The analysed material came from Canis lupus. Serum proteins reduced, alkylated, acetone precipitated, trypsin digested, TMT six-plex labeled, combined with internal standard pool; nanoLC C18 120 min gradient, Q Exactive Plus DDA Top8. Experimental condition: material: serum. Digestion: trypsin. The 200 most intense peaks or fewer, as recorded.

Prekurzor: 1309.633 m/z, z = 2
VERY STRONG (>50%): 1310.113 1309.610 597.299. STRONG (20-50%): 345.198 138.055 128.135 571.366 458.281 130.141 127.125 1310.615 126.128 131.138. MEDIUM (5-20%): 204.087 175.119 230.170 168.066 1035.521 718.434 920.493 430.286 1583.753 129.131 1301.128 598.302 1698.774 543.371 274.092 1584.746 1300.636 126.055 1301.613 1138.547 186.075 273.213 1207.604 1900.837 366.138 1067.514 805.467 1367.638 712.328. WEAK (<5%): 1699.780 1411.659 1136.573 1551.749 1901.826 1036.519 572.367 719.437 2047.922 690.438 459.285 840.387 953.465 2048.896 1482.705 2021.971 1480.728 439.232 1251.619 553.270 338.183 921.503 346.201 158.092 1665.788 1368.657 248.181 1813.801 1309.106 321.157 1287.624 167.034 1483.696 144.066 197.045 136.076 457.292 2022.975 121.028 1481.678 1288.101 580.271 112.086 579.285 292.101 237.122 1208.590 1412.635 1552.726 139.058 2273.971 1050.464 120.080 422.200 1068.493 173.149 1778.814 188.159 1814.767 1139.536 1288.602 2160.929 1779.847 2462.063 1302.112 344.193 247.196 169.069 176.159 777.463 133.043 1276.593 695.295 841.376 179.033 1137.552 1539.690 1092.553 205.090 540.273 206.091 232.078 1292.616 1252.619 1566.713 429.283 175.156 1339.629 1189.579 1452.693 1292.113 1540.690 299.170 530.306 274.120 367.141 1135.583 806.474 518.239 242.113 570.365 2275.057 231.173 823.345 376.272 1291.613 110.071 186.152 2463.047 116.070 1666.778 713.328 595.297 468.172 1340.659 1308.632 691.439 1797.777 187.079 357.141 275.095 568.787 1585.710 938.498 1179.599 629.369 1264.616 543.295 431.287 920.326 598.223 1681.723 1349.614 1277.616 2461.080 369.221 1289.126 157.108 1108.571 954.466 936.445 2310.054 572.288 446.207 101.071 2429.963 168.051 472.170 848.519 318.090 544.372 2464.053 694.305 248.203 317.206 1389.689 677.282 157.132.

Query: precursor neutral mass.
With 1.00728 as the proton mass, (m/z − 1.00728) × 2 = 2617.251 Da.

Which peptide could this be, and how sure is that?
(tmt)-DLLFSDDTAC(cam)LANLQDGTTYR
Confidence: confident, 99%

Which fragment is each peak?
m/z 101.071: imm. Q
m/z 112.086: imm. R-NH3
m/z 120.080: imm. F
m/z 126.128: reporter ion
m/z 127.125: reporter ion
m/z 128.135: reporter ion
m/z 129.131: reporter ion
m/z 130.141: reporter ion
m/z 131.138: reporter ion
m/z 133.043: imm. C(cam)
m/z 136.076: imm. Y
m/z 157.108: y1-H2O
m/z 158.092: y1-NH3
m/z 175.119: y1
m/z 230.170: intact tag
m/z 231.173: intact tag isotope
m/z 274.120: internal C(cam)L
m/z 299.170: internal LAN
m/z 317.206: a1
m/z 321.157: y2-NH3
m/z 338.183: y2
m/z 345.198: b1
m/z 346.201: b1 isotope
m/z 422.200: y3-NH3
m/z 430.286: a2
m/z 431.287: a2 isotope
m/z 439.232: y3
m/z 446.207: internal TAC(cam)L
m/z 458.281: b2
m/z 459.285: b2 isotope
m/z 540.273: y4
m/z 543.371: a3
m/z 544.372: a3 isotope
m/z 571.366: b3
m/z 572.367: b3 isotope
m/z 579.285: y5-H2O
m/z 580.271: y5-NH3
m/z 597.299: y5
m/z 598.302: y5 isotope
m/z 690.438: a4
m/z 691.439: a4 isotope
m/z 695.295: y6-NH3
m/z 712.328: y6
m/z 713.328: y6 isotope
m/z 718.434: b4
m/z 719.437: b4 isotope
m/z 805.467: b5
m/z 806.474: b5 isotope
m/z 840.387: y7
m/z 841.376: y15-NH3++
m/z 920.493: b6
m/z 921.503: b6 isotope
m/z 936.445: y8-NH3
m/z 953.465: y8
m/z 954.466: y8 isotope
m/z 1035.521: b7
m/z 1036.519: b7 isotope
m/z 1067.514: y9
m/z 1108.571: a8
m/z 1136.573: b8
m/z 1138.547: y10
m/z 1207.604: b9
m/z 1300.636: prec-H2O++
m/z 1301.128: prec-H2O++ isotope
m/z 1349.614: b10-H2O
m/z 1367.638: b10
m/z 1411.659: y12
m/z 1480.728: b11
m/z 1482.705: y13
m/z 1483.696: y13 isotope
m/z 1551.749: b12
m/z 1566.713: y14-NH3
m/z 1583.753: y14
m/z 1584.746: y14 isotope
m/z 1665.788: b13
m/z 1666.778: b13 isotope
m/z 1698.774: y15
m/z 1699.780: y15 isotope
m/z 1813.801: y16
m/z 1900.837: y17
m/z 1901.826: y17 isotope
m/z 2021.971: b16
m/z 2022.975: b16 isotope
m/z 2047.922: y18